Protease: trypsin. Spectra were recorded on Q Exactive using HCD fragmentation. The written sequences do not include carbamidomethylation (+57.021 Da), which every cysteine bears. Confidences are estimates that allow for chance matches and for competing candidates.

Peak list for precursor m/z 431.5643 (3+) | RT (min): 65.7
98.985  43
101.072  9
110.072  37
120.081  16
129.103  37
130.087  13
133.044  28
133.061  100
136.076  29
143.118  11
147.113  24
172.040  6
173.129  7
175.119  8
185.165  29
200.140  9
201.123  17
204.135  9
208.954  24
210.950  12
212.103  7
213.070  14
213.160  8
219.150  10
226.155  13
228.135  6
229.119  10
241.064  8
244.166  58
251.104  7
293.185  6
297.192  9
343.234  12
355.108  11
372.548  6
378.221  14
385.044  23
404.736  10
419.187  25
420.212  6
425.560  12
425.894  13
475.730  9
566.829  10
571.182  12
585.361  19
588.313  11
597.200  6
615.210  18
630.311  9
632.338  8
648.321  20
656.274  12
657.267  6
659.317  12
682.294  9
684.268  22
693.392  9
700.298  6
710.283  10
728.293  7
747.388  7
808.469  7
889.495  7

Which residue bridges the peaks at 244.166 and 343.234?
Peak-to-peak difference 99.068; matches valine (V), residue mass 99.068.

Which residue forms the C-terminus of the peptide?
Residue: lysine (K).

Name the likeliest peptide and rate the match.
  CPNLSQHIVPK - very high

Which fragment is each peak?
| m/z | ion |
|---|---|
| 101.072 | imm(Q) |
| 110.072 | imm(H) |
| 129.103 | y1-18 |
| 130.087 | y1-17 |
| 133.044 | a1 |
| 147.113 | y1 |
| 226.155 | y2-18 |
| 244.166 | y2 |
| 297.192 | y5^2 |
| 343.234 | y3 |
| 355.108 | b3-17 |
| 378.221 | y10^3 |
| 404.736 | y7^2 |
| 419.187 | b7^2 |
| 425.560 | prec-18^3 |
| 425.894 | prec-17^3 |
| 475.730 | b8^2 |
| 566.829 | y10^2 |
| 682.294 | b6-18 |
| 808.469 | y7 |